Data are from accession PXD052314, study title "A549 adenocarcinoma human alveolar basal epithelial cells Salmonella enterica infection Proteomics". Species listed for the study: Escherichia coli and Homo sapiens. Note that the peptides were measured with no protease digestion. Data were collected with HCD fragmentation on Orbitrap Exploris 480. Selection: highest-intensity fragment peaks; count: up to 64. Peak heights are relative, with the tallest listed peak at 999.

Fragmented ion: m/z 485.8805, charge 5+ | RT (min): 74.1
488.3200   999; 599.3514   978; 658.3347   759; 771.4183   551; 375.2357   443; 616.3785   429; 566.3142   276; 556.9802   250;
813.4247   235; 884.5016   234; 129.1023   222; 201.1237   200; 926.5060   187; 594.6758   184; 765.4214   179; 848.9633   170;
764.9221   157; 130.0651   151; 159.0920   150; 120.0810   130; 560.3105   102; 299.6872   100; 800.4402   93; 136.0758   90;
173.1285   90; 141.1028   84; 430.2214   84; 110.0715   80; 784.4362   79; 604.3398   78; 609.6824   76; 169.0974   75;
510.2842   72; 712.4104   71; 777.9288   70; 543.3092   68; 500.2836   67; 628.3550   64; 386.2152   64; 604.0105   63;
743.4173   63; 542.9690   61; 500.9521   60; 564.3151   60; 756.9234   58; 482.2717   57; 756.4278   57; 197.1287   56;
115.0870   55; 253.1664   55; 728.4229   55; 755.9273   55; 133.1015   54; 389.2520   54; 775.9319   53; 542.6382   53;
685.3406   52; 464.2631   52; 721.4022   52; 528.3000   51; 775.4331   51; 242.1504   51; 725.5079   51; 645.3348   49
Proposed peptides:
1. GRICLDILKDKWSPALQIRTV: 99%
Modified residues: none | Monoisotopic mass: 2424.3675 Da | Precursor error: -0.6 ppm | Cleavages seen: 14 of 20 | Taxon: Homo sapiens | Observed mass: 2424.366 Da | Order not fixed by the main ion series: G1-C4, K9-D10, R19-V21
Annotated peaks:
141.10: int. PA-CO
159.09: immonium W
169.10: int. PA
201.12: y2-H2O
242.15: int. LQ
299.69: y5-H2O++
375.24: y3
386.22: b7++
430.22: b4
482.27: parent-H2O^5
488.32: y4
510.28: b13+++
542.64: b14+++
542.97: b14+++ 13C
543.31: b5
564.32: b10++
566.31: b15+++
599.35: y5-NH3
604.01: b16+++
604.34: b16+++ 13C
616.38: y5
628.36: b11++
658.33: b6
712.41: b12-H2O++
721.40: b12++
764.92: b13++
765.42: b13++ 13C
771.42: b7
848.96: b15++
884.50: b8